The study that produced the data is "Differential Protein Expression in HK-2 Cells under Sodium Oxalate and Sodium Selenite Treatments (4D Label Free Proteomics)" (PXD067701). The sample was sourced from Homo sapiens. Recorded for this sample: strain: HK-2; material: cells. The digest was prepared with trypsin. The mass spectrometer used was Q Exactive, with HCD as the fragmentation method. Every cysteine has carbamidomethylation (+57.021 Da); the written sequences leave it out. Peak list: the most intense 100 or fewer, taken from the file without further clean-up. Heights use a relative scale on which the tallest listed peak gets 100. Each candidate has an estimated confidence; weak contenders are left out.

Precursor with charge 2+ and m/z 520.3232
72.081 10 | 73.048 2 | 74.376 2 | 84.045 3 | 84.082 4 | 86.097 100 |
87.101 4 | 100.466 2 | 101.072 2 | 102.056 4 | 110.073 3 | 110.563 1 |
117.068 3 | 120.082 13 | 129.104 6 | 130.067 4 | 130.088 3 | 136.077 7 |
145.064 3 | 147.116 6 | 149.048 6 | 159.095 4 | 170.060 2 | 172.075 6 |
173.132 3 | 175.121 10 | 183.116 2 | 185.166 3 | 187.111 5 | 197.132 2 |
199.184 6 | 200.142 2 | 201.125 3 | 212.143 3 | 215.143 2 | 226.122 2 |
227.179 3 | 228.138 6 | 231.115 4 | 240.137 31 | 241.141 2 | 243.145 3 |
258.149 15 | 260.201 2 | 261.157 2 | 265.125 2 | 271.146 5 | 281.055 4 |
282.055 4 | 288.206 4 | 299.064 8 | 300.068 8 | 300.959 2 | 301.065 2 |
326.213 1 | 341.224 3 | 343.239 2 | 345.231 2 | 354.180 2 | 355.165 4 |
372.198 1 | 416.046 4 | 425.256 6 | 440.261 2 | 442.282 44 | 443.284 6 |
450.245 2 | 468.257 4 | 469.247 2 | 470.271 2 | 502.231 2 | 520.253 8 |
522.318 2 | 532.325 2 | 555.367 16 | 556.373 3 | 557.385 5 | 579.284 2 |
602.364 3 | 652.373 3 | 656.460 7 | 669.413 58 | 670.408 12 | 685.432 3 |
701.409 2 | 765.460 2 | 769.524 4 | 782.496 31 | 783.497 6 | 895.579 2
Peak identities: L/I immonium at 86.10; L/I immonium isotope at 87.10; a2 at 117.07; b2 at 145.06; SL-CO internal at 173.13; y1 at 175.12; SL-H2O internal at 183.12; LL-CO internal at 199.18; LN-CO internal at 200.14; SL internal at 201.13; LL internal at 227.18; LN internal at 228.14; b3-H2O at 240.14; b3-H2O isotope at 241.14; b3 at 258.15; y2 at 288.21; LLN internal at 341.22; y3 at 345.23; y4-NH3 at 425.26; y4 at 442.28; y4 isotope at 443.28; b5-NH3 at 468.26; y5 at 555.37; y5 isotope at 556.37; y6 at 669.41; y7-NH3 at 765.46; y7 at 782.50; y7 isotope at 783.50; y8 at 895.58
Likeliest peptide: GSLLNLPGIR (0.99)
Mods: none | Molecular formula: C46H82N14O13 | Theoretical neutral mass: 1038.6186 Da | Explained intensity: 62% | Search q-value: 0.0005 | From protein: Vesicle transport protein GOT1B (GOLT1B, Q9Y3E0) | Organism: Homo sapiens | Cleavage: one end was not made by the enzyme | Order taken from the database: G1-S2